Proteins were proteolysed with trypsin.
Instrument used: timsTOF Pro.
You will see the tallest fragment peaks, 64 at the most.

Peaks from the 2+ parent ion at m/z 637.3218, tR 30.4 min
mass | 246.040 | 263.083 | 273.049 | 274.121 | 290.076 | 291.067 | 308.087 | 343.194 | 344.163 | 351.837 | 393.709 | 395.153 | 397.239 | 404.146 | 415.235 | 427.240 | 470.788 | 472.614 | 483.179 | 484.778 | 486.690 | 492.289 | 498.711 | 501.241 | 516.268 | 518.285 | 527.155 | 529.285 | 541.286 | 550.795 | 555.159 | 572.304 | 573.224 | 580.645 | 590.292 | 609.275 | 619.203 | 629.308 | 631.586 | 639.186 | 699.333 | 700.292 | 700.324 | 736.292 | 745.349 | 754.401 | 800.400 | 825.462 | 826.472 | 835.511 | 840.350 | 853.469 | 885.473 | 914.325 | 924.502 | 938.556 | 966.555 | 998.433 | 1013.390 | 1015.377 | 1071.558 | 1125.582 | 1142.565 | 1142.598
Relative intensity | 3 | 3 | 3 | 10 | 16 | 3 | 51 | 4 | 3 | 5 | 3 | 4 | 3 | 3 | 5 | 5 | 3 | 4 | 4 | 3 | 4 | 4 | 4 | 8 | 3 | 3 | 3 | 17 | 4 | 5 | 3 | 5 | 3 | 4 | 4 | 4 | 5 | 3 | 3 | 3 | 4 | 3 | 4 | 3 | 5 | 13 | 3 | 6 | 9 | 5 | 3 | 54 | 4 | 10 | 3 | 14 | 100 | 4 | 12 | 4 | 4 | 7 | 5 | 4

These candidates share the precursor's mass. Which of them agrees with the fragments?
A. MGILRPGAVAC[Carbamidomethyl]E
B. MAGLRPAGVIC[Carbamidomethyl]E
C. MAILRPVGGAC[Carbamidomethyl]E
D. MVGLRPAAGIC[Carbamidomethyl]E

Answer: B (MAGLRPAGVIC[Carbamidomethyl]E). Series b and y, matched ions: 4 for A, 9 for B, 4 for C and 5 for D.

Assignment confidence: 99%
Fragment matches:
308.087  y2
745.349  y7
1071.558  y10
1142.598  y11
529.285  b5
754.401  b8
853.469  b9
427.240  b9^2
966.555  b10
290.076  y2-18
1125.582  y11-17
938.556  a10
274.121  int IC[Carbamidomethyl]